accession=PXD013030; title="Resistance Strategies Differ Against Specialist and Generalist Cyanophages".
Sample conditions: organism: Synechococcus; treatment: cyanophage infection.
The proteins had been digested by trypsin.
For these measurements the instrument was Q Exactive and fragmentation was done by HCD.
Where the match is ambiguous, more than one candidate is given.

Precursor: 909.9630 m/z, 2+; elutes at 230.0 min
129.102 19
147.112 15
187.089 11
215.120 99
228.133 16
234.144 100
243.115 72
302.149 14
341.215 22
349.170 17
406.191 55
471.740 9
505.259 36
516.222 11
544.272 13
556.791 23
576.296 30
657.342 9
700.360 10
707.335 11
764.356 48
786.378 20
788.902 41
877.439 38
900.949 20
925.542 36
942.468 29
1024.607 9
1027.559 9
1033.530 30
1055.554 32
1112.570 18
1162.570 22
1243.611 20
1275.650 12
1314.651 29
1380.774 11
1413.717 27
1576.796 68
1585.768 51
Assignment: no reliable match
Neutral mass: 1817.911 Da